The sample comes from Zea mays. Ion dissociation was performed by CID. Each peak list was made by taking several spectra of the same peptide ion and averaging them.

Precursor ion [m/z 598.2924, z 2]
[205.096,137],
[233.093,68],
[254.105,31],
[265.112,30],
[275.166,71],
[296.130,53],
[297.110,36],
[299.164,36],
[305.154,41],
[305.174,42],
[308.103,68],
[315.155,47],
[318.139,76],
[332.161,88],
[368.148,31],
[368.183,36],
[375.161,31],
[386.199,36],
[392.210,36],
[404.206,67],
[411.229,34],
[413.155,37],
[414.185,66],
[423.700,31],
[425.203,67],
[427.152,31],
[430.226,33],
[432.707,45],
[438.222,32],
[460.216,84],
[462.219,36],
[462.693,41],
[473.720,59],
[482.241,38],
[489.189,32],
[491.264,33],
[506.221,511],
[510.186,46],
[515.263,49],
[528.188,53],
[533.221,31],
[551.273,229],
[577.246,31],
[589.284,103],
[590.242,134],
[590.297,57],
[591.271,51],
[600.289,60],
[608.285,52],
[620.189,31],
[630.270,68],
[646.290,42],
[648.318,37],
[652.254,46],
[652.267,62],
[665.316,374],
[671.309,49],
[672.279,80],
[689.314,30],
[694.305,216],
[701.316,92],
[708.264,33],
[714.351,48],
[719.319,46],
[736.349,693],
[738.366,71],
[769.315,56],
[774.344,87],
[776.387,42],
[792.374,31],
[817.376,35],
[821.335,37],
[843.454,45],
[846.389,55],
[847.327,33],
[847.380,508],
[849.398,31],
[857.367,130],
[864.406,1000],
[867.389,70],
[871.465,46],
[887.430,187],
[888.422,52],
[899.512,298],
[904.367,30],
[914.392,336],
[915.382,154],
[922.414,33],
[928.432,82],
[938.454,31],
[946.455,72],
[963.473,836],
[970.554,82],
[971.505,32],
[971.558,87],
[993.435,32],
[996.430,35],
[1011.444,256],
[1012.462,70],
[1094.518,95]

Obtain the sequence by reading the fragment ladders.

The precursor sits at m/z 598.2924 with charge 2+, so the neutral mass is 1194.570 Da.

Here is the y series, read from the C-terminus and starting from water plus a proton (19.018):
y2 275.166: +256.148 = a mass that would fit K + Q
y3 404.206: +129.040 = E
y4 551.273: +147.067 = F
y5 665.316: +114.043 = N
y6 736.349: +71.033 = A
y7 864.406: +128.057 = Q
y8 963.473: +99.067 = V
y9 1094.518: +131.045 = M
End of the y ladder to MH+: 101.06 = T

b ions read from the N-terminal end; the starting point is a proton (1.007):
b2 233.093: +232.086 = a mass that would fit M + T
b3 332.161: +99.068 = V
b4 460.216: +128.055 = Q

That gives TMVQANFE[256.148]; these steps do not settle the rest.

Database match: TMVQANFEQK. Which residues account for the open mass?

The gap of 256.148 is QK, calculated 256.154.
The peptide's calculated mass is 1194.570 Da.

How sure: 99%
Fragment matches: 864.406: y7, 963.473: y8, 736.349: y6, 847.380: y7-NH3, 665.316: y5, 551.273: y4, 205.096: a2, 589.284: p-H2O++, 1094.518: y9, 332.161: b3, 774.344: b7-H2O, 460.216: b4, 946.455: y8-NH3, 275.166: y2, 233.093: b2, 404.206: y3, 473.720: y8-NH3++, 846.389: y7-H2O, 719.319: y6-NH3, 432.707: y7++, 482.241: y8++, 299.164: int VQA, 386.199: y3-H2O, 423.700: y7-H2O++, 904.367: b8-NH3